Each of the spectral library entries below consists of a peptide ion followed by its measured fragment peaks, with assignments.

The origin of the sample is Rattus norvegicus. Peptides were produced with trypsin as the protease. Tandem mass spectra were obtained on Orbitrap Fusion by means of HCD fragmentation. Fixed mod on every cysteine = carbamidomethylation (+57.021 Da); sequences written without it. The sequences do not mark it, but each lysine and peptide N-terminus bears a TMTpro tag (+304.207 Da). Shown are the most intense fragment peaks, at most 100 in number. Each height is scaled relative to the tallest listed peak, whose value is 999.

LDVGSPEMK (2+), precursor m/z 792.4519
173.150	50	?
178.166	21	?
179.170	32	?
199.107	22	internal PE-CO
212.499	16	?
212.504	93	?
212.512	102	?
212.517	23	?
212.533	17	?
212.537	34	?
212.542	40	?
212.546	33	?
212.551	27	?
222.157	18	?
227.103	54	internal PE
230.170	260	?
232.177	59	?
233.180	114	?
244.129	21	internal VGS
248.193	44	?
278.153	21	?
304.210	15	?
304.230	40	?
305.214	340	intact tag
314.134	21	internal SPE
323.224	20	?
353.197	29	?
358.142	18	internal PEM
376.187	16	?
376.288	16	?
388.287	70	?
390.303	237	a1
404.282	41	?
411.227	31	?
414.278	17	?
417.295	17	?
418.298	348	b1
421.224	16	?
422.221	14	?
435.324	24	?
442.272	40	?
451.320	397	y1
461.339	16	?
470.226	15	?
504.247	31	?
532.322	18	?
533.325	999	b2
548.372	14	?
549.376	15	?
579.292	50	?
581.358	16	?
582.335	20	?
582.360	296	y2
604.399	84	a3
630.293	17	?
632.393	226	b3
647.320	31	?
648.318	41	?
651.328	15	?
652.333	28	?
653.336	45	?
654.337	53	?
689.415	184	b4
693.393	20	y3-H2O
711.401	36	y3
746.436	16	?
748.452	123	a5
758.436	103	b5-H2O
772.434	21	?
776.447	302	b5
797.388	21	?
807.452	16	?
808.455	606	y4
822.415	21	?
855.487	15	b6-H2O
890.440	20	?
895.492	78	y5
897.457	15	?
934.497	31	y6-H2O
952.509	166	y6
974.546	14	a7
984.530	18	b7-H2O
1002.541	132	b7
1033.562	23	y7-H2O
1051.577	125	y7
1105.586	14	a8
1133.581	55	b8
1151.590	17	?
1166.603	57	y8
1200.610	15	?
1279.685	14	?
1280.690	17	?
1354.728	30	?
1405.740	33	?
1409.756	24	?
1411.757	25	?
1422.752	26	?
1423.758	67	?
1426.768	55	?
1428.777	100	?
Estimated confidence: 99%

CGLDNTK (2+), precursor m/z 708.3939
123.000	37	?
141.102	44	?
142.794	38	?
144.558	35	?
152.123	38	?
153.015	39	?
154.010	43	?
159.858	46	?
168.037	43	?
175.119	106	?
175.156	43	?
177.156	48	?
179.170	57	?
191.304	40	?
230.170	723	?
232.177	154	?
233.180	219	?
237.098	57	?
241.082	44	?
248.194	94	?
251.204	58	?
265.093	81	?
305.214	497	intact tag
322.241	95	?
323.225	136	?
348.257	44	?
374.236	83	?
388.288	207	?
394.135	181	?
422.255	53	?
431.258	75	?
437.250	325	a1
451.320	776	y1
465.173	160	?
465.245	536	b1
505.762	50	?
511.293	49	?
522.267	421	b2
534.357	87	y2-H2O
552.367	346	y2
579.378	65	?
607.356	247	a3
635.351	406	b3
648.399	76	y3-H2O
649.383	74	y3-NH3
652.377	57	?
660.378	69	?
666.381	33	?
666.410	853	y3
704.443	46	?
722.599	83	?
722.631	83	?
750.377	999	b4
764.410	57	y4-NH3
781.437	272	y4
838.441	65	?
848.029	46	?
864.421	372	b5
872.481	50	?
900.982	57	?
937.473	103	a6
943.295	49	?
951.544	234	y6
965.466	162	b6
983.475	76	?
1094.548	53	?
1095.509	45	?
1105.539	57	?
1111.570	102	?
1186.615	93	?
1237.622	75	?
1238.620	110	?
1241.628	68	?
1242.633	75	?
1243.639	96	?
1254.642	178	?
1255.647	376	?
1258.650	242	?
1259.659	297	?
1260.659	395	?
Estimated confidence: 99%